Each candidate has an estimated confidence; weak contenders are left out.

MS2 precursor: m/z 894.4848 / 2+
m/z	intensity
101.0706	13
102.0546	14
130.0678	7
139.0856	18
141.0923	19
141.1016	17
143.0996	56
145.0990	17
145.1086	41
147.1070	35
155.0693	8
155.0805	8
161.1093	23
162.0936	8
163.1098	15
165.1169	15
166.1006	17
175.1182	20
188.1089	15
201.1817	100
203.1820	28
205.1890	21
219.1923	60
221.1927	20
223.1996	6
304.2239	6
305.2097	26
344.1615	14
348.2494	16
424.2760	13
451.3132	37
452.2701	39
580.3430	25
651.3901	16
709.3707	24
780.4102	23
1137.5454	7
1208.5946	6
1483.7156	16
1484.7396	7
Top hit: [+304.2054]-FQEALEDAEK[+304.2054]
Certainty: strong
Mods: an iTRAQ 8-plex tag on the N-terminus and an iTRAQ 8-plex tag on K10
Molecular formula: C65[13C]14H126N18[15N]2O26
Monoisotopic mass: 1786.9563 Da
Intensity explained: 18%
Cleavages seen: 5 of 9
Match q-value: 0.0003
Protein: Stress-induced-phosphoprotein 1 (Stip1, Q9VPN5)
Location: 54-63
Organism: Drosophila melanogaster
Measured neutral mass: 1786.955 Da
Residues whose order the peaks leave open: F1-E3, L5-D7
Matched peaks: 451.3132 (y1) | 651.3901 (y3) | 709.3707 (b3) | 780.4102 (b4) | 1208.5946 (b8) | 101.0706 (imm(Q)) | 102.0546 (imm(E)) | 305.2097 (cleaved tag)

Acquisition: The sample analysed here came from Drosophila melanogaster. Male reproductive systems (testis, accessory gland, ejaculatory duct and bulb) dissected; proteins extracted, digested, iTRAQ-labelled, phosphopeptides enriched with TiO2; LC-MS/MS on Q Exactive HF. Sample details: material: male reproductive system (testis, accessory gland, ejaculatory duct, ejaculatory bulb); extract: TiO2 phosphopeptide enrichment; mixed conditions: Wolbachia wMel-infected and uninfected males, 3 replicates each. Cleaved with trypsin. Fragmentation was carried out by HCD, with Q Exactive HF as the instrument.